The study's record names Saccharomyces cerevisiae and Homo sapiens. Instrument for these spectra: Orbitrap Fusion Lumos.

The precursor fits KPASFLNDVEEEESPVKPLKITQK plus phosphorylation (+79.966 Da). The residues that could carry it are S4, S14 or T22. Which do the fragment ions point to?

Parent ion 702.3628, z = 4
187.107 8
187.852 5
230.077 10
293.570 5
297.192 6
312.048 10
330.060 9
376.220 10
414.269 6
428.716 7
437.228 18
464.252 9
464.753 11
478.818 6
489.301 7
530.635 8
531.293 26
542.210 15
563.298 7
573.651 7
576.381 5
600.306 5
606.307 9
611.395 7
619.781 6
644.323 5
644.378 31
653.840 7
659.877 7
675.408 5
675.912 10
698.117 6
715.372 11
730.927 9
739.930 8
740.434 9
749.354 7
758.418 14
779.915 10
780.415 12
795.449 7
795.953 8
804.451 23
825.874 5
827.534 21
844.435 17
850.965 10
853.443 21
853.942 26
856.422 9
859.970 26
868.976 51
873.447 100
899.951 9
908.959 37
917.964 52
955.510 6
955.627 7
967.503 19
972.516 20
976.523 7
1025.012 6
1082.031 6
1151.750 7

With the modification on S14 there is a fit to y3 at 376.220, y7 at 827.534 and y8 at 955.627; with it on T22 there is not. Looking at b6 at 644.378, b8 at 873.447 and y15(2+) at 917.964, the match is with S14, not with S4. The modification is on S14: KPASFLNDVEEEES(+79.97)PVKPLKITQK.

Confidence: 0.99
Fragment assignments: y3 376.22, y4 489.30, y7 827.53, y7(2+) 414.27, y8 955.63, y10 1151.75, y10(2+) 576.38, y11(2+) 659.88, y14(2+) 853.44, y15(2+) 917.96, y16(2+) 967.50, y17(2+) 1025.01, y18(2+) 1082.03, b3 297.19, b5 531.29, b6 644.38, b7 758.42, b8 873.45, b8(2+) 437.23, b9 972.52, y12-98(2+) 675.41, y13-98(2+) 739.93, y13-18(2+) 779.92, y13-17(2+) 780.42, y14-98(2+) 804.45, y14-18(2+) 844.44, y15-98(2+) 868.98, y15-18(2+) 908.96, b8-17 856.42, b8-17(2+) 428.72, internal ND 230.08, y13-98(2+)+i 740.43, y14(2+)+i 853.94